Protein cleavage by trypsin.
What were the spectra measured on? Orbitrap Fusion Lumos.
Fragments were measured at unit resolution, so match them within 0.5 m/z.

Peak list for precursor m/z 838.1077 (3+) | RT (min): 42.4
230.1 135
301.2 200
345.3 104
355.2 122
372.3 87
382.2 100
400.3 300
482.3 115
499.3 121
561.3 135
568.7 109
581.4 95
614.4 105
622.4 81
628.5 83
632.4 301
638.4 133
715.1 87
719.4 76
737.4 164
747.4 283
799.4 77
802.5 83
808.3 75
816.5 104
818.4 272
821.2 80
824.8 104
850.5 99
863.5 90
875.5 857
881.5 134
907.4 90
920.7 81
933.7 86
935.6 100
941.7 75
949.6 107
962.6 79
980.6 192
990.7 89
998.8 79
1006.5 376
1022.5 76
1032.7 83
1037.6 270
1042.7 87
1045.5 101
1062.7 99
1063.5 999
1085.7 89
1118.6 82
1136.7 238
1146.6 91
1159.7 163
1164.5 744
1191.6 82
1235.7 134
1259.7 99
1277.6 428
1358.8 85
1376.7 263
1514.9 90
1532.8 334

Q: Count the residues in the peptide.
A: Peptide length = 27 residues.

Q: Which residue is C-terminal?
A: R, arginine.

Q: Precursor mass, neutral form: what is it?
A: The calculation (m/z − 1.00728) × 3 returns 2511.301 Da.

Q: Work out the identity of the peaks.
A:
1063.5	y11
875.5	y9
1164.5	y12
1277.6	y13
1006.5	y10
1532.8	y16
632.4	y6
400.3	b5
747.4	y7
818.4	y8
1037.6	b12
1376.7	y14
1136.7	b13
301.2	b4
980.6	b11
561.3	y5
230.1	b3
881.5	b10
1235.7	b14
499.3	b6
568.7	b13^2
614.4	b7
345.3	y3
816.5	y17^2
1045.5	y11-H2O
382.2	b5-H2O
1259.7	y13-H2O
1146.6	y12-H2O
863.5	b10-H2O
1118.6	b13-H2O
998.8	y21-H2O^2
962.6	b11-H2O

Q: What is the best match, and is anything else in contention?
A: SAAAVVDGPLVGVVLTGMGADASEGIR (prob. 99%)